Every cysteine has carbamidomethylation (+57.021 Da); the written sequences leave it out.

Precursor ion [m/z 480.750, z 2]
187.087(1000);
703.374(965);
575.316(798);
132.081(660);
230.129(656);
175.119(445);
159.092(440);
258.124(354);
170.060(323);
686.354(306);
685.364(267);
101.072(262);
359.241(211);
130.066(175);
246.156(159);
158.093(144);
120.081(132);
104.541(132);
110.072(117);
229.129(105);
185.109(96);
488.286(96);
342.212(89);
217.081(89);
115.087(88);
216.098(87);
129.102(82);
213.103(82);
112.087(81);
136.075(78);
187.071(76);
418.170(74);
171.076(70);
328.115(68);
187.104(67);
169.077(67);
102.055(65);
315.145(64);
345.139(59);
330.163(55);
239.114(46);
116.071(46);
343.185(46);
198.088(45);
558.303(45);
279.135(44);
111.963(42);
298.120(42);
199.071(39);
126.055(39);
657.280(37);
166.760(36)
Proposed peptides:
#1 AWQSELAR | 0.99
Mods: none
Elemental formula: C42H65N13O13
Calculated mass: 959.4825 Da
Share of listed intensity explained: 61%
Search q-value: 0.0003
Protein: Bifunctional protein GlmU (glmU, Q7WE21)
Organism: Bordetella bronchiseptica
Measured neutral mass: 959.485 Da
Fragment ions: 175.119 y1, 246.156 y2, 359.241 y3, 488.286 y4, 575.316 y5, 703.374 y6, 258.124 b2, 158.093 y1-NH3, 229.129 y2-NH3, 342.212 y3-NH3, 685.364 y6-H2O, 686.354 y6-NH3, 343.185 y6-H2O++, 230.129 a2, 198.088 int. QS-H2O, 199.071 int. SE-H2O, 216.098 int. QS, 217.081 int. SE, 315.145 int. WQ, 345.139 int. QSE, 101.072 imm(Q), 102.055 imm(E), 112.087 imm(R-NH3), 159.092 imm(W)

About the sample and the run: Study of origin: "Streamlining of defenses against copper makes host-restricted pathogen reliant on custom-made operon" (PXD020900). Species of origin: Bordetella bronchiseptica. The sample: material: cells; medium: Stainer-Scholte medium. Proteolysis was carried out with trypsin. Spectrometer: Q Exactive.